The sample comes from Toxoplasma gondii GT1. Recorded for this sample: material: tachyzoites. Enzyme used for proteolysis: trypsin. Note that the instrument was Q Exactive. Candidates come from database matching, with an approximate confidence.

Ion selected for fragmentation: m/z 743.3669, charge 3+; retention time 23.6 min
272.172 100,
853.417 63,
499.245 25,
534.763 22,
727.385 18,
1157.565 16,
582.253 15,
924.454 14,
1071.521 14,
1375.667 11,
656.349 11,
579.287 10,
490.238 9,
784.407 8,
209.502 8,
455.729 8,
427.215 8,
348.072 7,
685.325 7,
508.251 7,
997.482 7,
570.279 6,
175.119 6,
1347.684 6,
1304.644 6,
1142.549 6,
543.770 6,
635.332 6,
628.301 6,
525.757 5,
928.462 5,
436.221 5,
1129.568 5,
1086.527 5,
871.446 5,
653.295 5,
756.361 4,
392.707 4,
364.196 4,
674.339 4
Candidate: RGQAATAAGSGSAAFAPAGPSGDPR
Match confidence: 99%
Molecular formula: C92H146N32O33
Monoisotopic mass: 2227.0730 Da
Cleavages seen: 15 of 24
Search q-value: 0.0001
Protein's organism: Toxoplasma gondii
Neutral mass: 2227.079 Da
Residues the ladder does not order: R1-A7, P20-D23
Identified fragments:
- 175.12: y1
- 272.17: y2
- 364.20: b8++
- 392.71: b9++
- 427.22: y9++
- 436.22: b10++
- 455.73: b11-H2O++
- 499.25: b12-H2O++
- 508.25: b12++
- 534.76: b13-H2O++
- 543.77: b13++
- 570.28: b14-H2O++
- 579.29: b14++
- 628.30: y6
- 656.35: b7
- 685.33: y7
- 727.39: b8
- 756.36: y8
- 784.41: b9
- 853.42: y9
- 871.45: b10
- 924.45: y10
- 928.46: b11
- 997.48: b12-H2O
- 1071.52: y11
- 1086.53: b13
- 1129.57: a14
- 1142.55: y12
- 1157.57: b14
- 1304.64: b15
- 1347.68: a16
- 1375.67: b16